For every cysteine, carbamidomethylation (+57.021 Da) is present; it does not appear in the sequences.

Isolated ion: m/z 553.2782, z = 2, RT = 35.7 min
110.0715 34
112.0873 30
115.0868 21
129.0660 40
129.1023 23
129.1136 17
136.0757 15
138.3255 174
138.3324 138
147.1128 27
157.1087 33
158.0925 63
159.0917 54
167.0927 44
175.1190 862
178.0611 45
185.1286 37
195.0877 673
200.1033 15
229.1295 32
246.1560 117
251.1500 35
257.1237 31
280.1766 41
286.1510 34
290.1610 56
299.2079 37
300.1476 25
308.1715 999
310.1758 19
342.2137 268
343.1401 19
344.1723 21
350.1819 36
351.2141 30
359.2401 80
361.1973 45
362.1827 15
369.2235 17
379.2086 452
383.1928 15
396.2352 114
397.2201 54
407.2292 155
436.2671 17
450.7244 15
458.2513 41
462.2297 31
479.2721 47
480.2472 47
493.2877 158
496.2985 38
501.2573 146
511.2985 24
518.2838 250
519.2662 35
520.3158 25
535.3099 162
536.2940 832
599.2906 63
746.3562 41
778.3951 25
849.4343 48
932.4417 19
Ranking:
1) GAQAEEIPYK | 0.90
Modified residues: none
Theoretical neutral mass: 1104.5451 Da
Mass error: -3.0 ppm
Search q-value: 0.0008
Source protein: Eukaryotic translation initiation factor 3 subunit B (PRT1, A0A0F7SQ31)
Species: Phaffia rhodozyma
Neutral mass: 1104.542 Da
Stretches of unproven order: G1-A2
Matched peaks: [(147.1128, "y1"), (310.1758, "y2"), (407.2292, "y3"), (520.3158, "y4"), (778.3951, "y6"), (849.4343, "y7"), (129.0660, "b2"), (257.1237, "b3"), (129.1023, "y1-H2O"), (480.2472, "y8-H2O^2"), (229.1295, "a3"), (136.0757, "imm. Y")]

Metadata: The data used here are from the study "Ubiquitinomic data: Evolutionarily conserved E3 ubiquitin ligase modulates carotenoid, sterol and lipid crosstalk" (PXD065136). organism=Phaffia rhodozyma. Recorded for this sample: strain: CBS 6938; genotype: wild type; material: cells; time: 12 h culture; extract: K-ε-GG ubiquitin remnant peptide enrichment. Digestion protease: trypsin. The instrument in this experiment was Q Exactive HF-X; ions were fragmented by HCD.